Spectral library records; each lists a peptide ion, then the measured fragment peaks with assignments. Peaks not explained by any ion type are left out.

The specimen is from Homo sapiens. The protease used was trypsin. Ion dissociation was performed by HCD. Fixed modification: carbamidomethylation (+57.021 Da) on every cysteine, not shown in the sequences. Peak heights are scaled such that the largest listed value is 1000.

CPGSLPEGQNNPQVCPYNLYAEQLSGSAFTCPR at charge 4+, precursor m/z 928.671
1. 101.0714	88 "immonium Q"
2. 136.0759	364 "immonium Y"
3. 175.1195	84 "y1"
4. 201.0871	146 "internal AE"
5. 226.1188	376 "internal PQ"
6. 255.1453	78 "y2-NH3"
7. 272.1721	231 "y2"
8. 325.1881	120 "internal PQV"
9. 329.1447	92 "internal AEQ"
10. 375.1664	249 "internal PYN"
11. 402.1441	76 "b4"
12. 432.2026	244 "y3"
13. 485.2163	90 "internal PQVC"
14. 487.2326	84 "a5"
15. 488.2483	120 "internal PYNL"
16. 497.2178	142 "b5-H2O"
17. 515.2294	244 "b5"
18. 533.2496	216 "y4"
19. 640.2686	173 "internal PEGQNN"
20. 680.3191	367 "y5"
21. 741.3249	97 "b7"
22. 751.3558	239 "y6"
23. 838.3901	202 "y7"
24. 895.4083	601 "y8"
25. 926.4058	103 "b9"
26. 964.4352	128 "y9-H2O"
27. 982.4417	1000 "y9"
28. 1040.4424	76 "b10"
29. 1095.5256	323 "y10"
30. 1137.4673	188 "b11-NH3"
31. 1154.4960	363 "b11"
32. 1223.5809	137 "y11"
33. 1352.6301	121 "y12"
34. 1423.6600	132 "y13"
35. 1478.6660	97 "b14"
Confidence in the match: firm, 98%

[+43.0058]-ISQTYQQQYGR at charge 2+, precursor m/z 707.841
1. 101.0712	203 "immonium Q"
2. 129.1021	1000 "a1"
3. 136.0754	261 "immonium Y"
4. 157.0968	327 "b1"
5. 175.1187	163 "y1"
6. 216.0973	377 "internal SQ"
7. 230.1134	71 "internal QT"
8. 232.1400	284 "y2"
9. 299.1347	117 "internal SQT-H2O"
10. 317.1450	128 "internal SQT"
11. 395.2030	213 "y3"
12. 455.2237	128 "b4-H2O"
13. 473.2354	83 "b4"
14. 523.2629	158 "y4"
15. 577.2747	111 "y9-H2O++"
16. 620.7912	110 "y10-H2O++"
17. 621.2847	73 "y10-NH3++"
18. 651.3188	247 "y5"
19. 779.3766	296 "y6"
20. 942.4409	375 "y7"
21. 1026.4697	65 "y8-NH3"
22. 1043.4880	447 "y8"
23. 1153.5466	109 "y9-H2O"
24. 1258.5806	223 "y10"
Confidence in the match: firm, 99%

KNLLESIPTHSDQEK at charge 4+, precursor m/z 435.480
1. 110.0720	114 "immonium H"
2. 129.1027	236 "y1-H2O"
3. 130.0865	61 "y1-NH3"
4. 147.1131	84 "y1"
5. 171.1132	393 "internal PT-CO"
6. 173.1289	211 "internal SI-CO"
7. 183.1136	42 "internal SI-H2O"
8. 199.1084	78 "internal PT"
9. 201.1238	42 "internal SI"
10. 228.1345	41 "internal NL"
11. 239.1147	57 "internal TH"
12. 243.1448	42 "b2"
13. 314.4829	80 "y8+++"
14. 338.2191	129 "b3-H2O"
15. 339.2010	93 "b3-NH3"
16. 341.2183	43 "internal NLL"
17. 356.2300	269 "b3"
18. 363.1649	59 "y6-H2O++"
19. 372.1705	351 "y6++"
20. 386.2048	43 "y3-H2O"
21. 387.1885	65 "y3-NH3"
22. 404.2143	59 "y3"
23. 413.6907	57 "y7-H2O++"
24. 422.6943	186 "y7++"
25. 452.2924	66 "b4-NH3"
26. 462.2145	117 "y8-H2O++"
27. 469.3150	198 "b4"
28. 471.2211	1000 "y8++"
29. 519.2458	68 "y4"
30. 538.2238	54 "internal PTHSD"
31. 598.3602	86 "b5"
32. 606.2747	277 "y5"
33. 626.7979	44 "y11-H2O++"
34. 667.3792	200 "b6-H2O"
35. 685.3896	239 "b6"
36. 743.3328	275 "y6"
37. 844.3842	171 "y7"
38. 941.4325	215 "y8"
Confidence in the match: firm, 99%